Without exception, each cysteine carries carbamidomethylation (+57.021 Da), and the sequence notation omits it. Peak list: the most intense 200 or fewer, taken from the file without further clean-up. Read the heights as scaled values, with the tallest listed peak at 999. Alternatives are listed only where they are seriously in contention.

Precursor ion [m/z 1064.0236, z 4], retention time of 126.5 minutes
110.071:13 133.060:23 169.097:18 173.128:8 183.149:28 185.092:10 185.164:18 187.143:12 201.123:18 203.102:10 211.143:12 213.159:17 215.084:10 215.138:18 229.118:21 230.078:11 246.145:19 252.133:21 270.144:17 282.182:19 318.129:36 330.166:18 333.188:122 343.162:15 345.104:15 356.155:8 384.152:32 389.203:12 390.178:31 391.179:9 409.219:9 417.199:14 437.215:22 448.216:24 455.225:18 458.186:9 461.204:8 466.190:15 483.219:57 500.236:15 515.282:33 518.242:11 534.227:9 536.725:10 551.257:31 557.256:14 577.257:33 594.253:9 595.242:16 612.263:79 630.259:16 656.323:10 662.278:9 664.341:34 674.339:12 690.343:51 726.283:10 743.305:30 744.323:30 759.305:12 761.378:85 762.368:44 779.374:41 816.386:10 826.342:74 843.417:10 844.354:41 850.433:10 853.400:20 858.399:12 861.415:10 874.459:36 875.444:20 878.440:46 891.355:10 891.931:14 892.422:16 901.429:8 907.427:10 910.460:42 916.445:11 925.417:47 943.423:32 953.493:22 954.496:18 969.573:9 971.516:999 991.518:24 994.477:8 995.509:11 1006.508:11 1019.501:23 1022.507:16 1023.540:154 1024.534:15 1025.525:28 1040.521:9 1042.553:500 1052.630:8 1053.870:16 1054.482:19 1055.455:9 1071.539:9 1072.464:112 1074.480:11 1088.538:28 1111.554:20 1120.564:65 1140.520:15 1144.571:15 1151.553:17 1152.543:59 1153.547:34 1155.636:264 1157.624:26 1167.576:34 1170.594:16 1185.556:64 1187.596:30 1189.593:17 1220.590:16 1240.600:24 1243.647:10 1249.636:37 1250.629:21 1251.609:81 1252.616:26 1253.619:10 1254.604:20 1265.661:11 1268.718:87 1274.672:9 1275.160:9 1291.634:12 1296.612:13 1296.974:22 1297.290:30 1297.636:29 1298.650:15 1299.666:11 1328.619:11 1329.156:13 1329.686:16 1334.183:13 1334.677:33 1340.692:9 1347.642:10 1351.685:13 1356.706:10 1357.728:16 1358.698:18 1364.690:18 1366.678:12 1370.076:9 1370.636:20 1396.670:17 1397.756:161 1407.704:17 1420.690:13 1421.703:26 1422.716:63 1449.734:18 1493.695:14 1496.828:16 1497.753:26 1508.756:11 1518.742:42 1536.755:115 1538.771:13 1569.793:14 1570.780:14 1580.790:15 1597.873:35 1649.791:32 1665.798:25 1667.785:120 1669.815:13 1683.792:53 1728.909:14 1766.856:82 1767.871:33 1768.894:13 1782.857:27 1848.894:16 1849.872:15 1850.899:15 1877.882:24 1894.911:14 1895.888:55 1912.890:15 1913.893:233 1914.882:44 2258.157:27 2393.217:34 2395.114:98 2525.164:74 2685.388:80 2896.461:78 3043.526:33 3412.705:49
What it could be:
1) TTDVTGVVHLPEGTEMVM[Oxidation]PGDNVEMTVELIAPIAIEDGTR | fair
2) TTDVTGVVHLPEGTEM[Oxidation]VMPGDNVEMTVELIAPIAIEDGTR | speculative
Too few site-determining ions to place the modification firmly.
Protein match: Elongation factor Tu (tuf, P64028)
Species: Staphylococcus aureus
Measured neutral mass: 4252.065 Da
Explained peaks, taking the likeliest candidate: 110.071 [imm(H)] | 169.097 [internal AP] | 173.128 [internal VT-CO] | 183.149 [internal LP-CO] | 185.092 [b_2-H2O] | 201.123 [internal VT] | 203.102 [b_2] | 211.143 [internal LP] | 229.118 [internal VE] | 230.078 [internal DN] | 282.182 [internal IAP] | 318.129 [b_3] | 330.166 [internal TVE] | 333.188 [y_3] | 343.162 [internal NVE] | 384.152 [internal PGDN] | 389.203 [a_4] | 417.199 [b_4] | 448.216 [y_4] | 458.186 [internal DNVE] | 461.204 [internal TEMV] | 483.219 [internal PGDNV] | 500.236 [b_5-H2O] | 518.242 [b_5] | 557.256 [b_6-H2O] | 577.257 [y_5] | 612.263 [internal PGDNVE] | 656.323 [b_7-H2O] | 674.339 [b_7] | 690.343 [y_6] | 761.378 [y_7] | 874.459 [y_8] | 910.460 [b_9] | 953.493 [y_9-H2O] | 954.496 [y_9-H2O M+1] | 971.516 [y_9] | 1023.540 [b_10] | 1024.534 [b_10 M+1] | 1025.525 [y_10-NH3] | 1042.553 [y_10] | 1140.520 [b_22-NH3^2+] | 1155.636 [y_11] | 1170.594 [y_22^2+] | 1249.636 [b_12] | 1250.629 [b_12 M+1] | 1268.718 [y_12] | 1397.756 [y_13] | 1407.704 [b_14] | 1493.695 [y_28-H2O^2+] | 1496.828 [y_14] | 1508.756 [a_15] | 1518.742 [b_15-H2O] | 1536.755 [b_15] | 1597.873 [y_15] | 1649.791 [b_16-H2O] | 1667.785 [b_16] | 1728.909 [y_16] | 1766.856 [b_17] | 1767.871 [b_17 M+1] | 1894.911 [b_36-NH3^2+] | 1895.888 [b_18-H2O] | 1913.893 [b_18] | 1914.882 [b_18 M+1] | 2525.164 [b_24]

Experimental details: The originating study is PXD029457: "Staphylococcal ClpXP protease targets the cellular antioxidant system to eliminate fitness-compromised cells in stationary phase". Sample organism: Staphylococcus aureus. Proteins were digested with trypsin. Data acquired on Orbitrap Fusion Lumos.